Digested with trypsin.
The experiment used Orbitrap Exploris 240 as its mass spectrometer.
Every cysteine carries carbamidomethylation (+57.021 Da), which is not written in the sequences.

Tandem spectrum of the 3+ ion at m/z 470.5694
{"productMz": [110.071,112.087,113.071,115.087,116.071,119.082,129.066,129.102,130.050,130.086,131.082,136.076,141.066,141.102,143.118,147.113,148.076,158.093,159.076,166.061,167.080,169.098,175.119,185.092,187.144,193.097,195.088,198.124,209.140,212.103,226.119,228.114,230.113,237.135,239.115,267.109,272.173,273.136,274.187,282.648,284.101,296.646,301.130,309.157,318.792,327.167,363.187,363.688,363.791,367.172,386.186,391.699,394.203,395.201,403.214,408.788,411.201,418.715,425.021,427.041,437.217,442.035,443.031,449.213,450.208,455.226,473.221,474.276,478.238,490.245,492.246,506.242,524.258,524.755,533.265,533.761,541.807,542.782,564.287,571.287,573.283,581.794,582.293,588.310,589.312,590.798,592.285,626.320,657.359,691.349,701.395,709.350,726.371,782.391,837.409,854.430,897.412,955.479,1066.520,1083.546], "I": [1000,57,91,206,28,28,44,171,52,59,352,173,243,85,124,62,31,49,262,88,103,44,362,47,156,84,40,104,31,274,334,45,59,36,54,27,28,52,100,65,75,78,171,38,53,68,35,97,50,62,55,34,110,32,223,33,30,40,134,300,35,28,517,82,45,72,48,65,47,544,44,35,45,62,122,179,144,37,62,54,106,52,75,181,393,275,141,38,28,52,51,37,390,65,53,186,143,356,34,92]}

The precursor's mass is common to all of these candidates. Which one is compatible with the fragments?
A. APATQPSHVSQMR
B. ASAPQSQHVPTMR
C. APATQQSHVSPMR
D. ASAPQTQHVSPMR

ASAPQTQHVSPMR, labeled D.

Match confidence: firm, 99%
Peak labels: immonium H 110.071, immonium R-NH3 112.087, a2 131.082, b2-H2O 141.066, AP-CO internal 141.102, y1-NH3 158.093, b2 159.076, SP-H2O internal 167.080, AP internal 169.098, y1 175.119, SP internal 185.092, PQ-CO internal 198.124, HV-CO internal 209.140, b3-H2O 212.103, PQ internal 226.119, b3 230.113, HV internal 237.135, b4-H2O 309.157, b4 327.167, y6++ 363.688, TQH internal 367.172, y3-NH3 386.186, y10+++ 394.203, y3 403.214, b8++ 411.201, y7-H2O++ 418.715, b5-H2O 437.217, b5 455.226, y4-NH3 473.221, y8++ 478.238, y4 490.245, y9-H2O++ 533.265, y9-NH3++ 533.761, y10-H2O++ 581.794, y10-H2O++ isotope 582.293, y5 589.312, y10++ 590.798, PQTQH internal 592.285, y11++ 626.320, PQTQHV internal 691.349, y6-NH3 709.350, y6 726.371, y7-NH3 837.409, y7 854.430, y8 955.479, y9-NH3 1066.520, y9 1083.546